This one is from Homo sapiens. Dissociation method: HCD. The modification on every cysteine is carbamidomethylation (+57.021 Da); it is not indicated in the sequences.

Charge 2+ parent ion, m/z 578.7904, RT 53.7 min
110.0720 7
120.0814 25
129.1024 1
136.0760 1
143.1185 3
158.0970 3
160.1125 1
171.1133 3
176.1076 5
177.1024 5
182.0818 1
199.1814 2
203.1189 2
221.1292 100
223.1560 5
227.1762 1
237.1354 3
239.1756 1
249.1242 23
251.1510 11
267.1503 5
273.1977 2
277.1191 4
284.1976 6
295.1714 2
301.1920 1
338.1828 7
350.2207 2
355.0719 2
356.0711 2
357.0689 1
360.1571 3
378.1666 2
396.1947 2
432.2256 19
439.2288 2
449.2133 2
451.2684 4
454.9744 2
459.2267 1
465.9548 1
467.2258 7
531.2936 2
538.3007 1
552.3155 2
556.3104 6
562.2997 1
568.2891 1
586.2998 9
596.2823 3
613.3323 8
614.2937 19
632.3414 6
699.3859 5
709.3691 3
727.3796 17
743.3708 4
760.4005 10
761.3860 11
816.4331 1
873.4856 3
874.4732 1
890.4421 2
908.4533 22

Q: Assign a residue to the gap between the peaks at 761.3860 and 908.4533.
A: Observed difference: 147.0673. Matching residue: phenylalanine (F). Residue mass: 147.0684.

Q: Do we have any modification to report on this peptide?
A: No modification to report.

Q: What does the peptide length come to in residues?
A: It has 9 residues.

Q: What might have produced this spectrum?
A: TFFETVHIY
Probability: 99%

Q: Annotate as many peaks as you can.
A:
imm H: 110.07
imm F: 120.08
imm Y: 136.08
y_1: 182.08
a_2: 221.13
int. HI-CO: 223.16
int. VH: 237.14
b_2: 249.12
int. HI: 251.15
int. FE: 277.12
int. TVH: 338.18
int. VHI: 350.22
int. FET-H2O: 360.16
int. FET: 378.17
b_3: 396.19
y_3: 432.23
int. TVHI: 451.27
int. ETVH: 467.23
y_4: 531.29
y_5: 632.34
y_6-H2O: 743.37
y_6: 761.39
y_7-H2O: 890.44
y_7: 908.45